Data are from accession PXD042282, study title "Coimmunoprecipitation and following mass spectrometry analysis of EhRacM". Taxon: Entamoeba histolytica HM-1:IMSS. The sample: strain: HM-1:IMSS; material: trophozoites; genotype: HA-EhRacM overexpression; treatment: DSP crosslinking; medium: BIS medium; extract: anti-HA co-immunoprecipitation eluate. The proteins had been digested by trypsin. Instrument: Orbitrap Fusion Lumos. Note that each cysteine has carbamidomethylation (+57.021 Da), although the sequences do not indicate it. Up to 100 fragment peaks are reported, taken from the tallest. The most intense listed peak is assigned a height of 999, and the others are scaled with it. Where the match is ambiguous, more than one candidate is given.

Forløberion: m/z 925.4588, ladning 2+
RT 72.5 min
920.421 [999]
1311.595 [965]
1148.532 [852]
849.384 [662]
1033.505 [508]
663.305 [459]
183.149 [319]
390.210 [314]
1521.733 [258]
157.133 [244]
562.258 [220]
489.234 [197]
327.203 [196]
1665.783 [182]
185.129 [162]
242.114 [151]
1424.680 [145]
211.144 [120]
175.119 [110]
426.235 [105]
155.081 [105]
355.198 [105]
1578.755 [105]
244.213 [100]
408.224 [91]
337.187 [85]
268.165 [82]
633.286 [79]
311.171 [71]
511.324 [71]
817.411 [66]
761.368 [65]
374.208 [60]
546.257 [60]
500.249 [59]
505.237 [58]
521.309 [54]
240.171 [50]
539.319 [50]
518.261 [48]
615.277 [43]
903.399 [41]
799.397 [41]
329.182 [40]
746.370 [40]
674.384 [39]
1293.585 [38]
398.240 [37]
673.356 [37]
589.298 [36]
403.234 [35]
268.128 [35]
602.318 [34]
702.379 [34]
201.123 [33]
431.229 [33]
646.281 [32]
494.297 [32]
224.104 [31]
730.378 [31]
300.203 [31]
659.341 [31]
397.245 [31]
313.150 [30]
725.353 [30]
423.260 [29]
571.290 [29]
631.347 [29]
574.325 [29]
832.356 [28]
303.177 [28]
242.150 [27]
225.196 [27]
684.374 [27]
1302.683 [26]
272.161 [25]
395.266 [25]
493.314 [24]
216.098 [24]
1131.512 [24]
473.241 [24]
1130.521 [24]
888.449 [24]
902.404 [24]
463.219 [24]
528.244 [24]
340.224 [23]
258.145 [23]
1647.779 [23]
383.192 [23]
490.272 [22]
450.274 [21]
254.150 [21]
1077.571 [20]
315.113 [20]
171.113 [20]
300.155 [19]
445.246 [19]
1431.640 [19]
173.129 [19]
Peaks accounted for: 920.421 [y8], 1311.595 [y11], 1148.532 [y10], 849.384 [y7], 1033.505 [y9], 663.305 [y6], 183.149 [int(PI-CO)], 390.210 [y3], 1521.733 [y13], 157.133 [a2], 562.258 [y5], 489.234 [int(PIYD)], 1665.783 [y15], 185.129 [b2], 242.114 [int(SGP)], 1424.680 [y12], 211.144 [int(PI)], 175.119 [y1], 426.235 [b5], 155.081 [int(GP)], 355.198 [int(LSGP)], 1578.755 [y14], 408.224 [b5-H2O], 268.165 [int(GPI)], 311.171 [b4-H2O], 511.324 [a6], 817.411 [b8], 761.368 [y13++], 374.208 [int(PIY)], 505.237 [y4], 521.309 [b6-H2O], 539.319 [b6], 903.399 [y8-NH3], 799.397 [b8-H2O], 329.182 [b4], 674.384 [a7], 1293.585 [y11-H2O], 398.240 [a5], 673.356 [int(PIYDIA)], 602.318 [int(PIYDI)], 702.379 [b7], 201.123 [int(LS)], 431.229 [int(GPIY)], 646.281 [y6-NH3], 224.104 [int(SGP-H2O)], 832.356 [y7-NH3], 303.177 [y2], 684.374 [b7-H2O], 272.161 [b3], 216.098 [int(SQ)], 1131.512 [y10-NH3], 1130.521 [y10-H2O], 902.404 [y8-H2O], 463.219 [int(YDIA)], 258.145 [int(LSG)], 1647.779 [y15-H2O], 254.150 [b3-H2O], 300.155 [int(DIA)], 173.129 [int(LS-CO)]
Top candidate: ALSGPIYDIAWTGDSQR
Estimated probability: 0.99
Molecular formula: C82H124N22O27
Explained intensity: 85%
Cleavages seen: 15 of 16
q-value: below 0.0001
Measured neutral mass: 1848.903 Da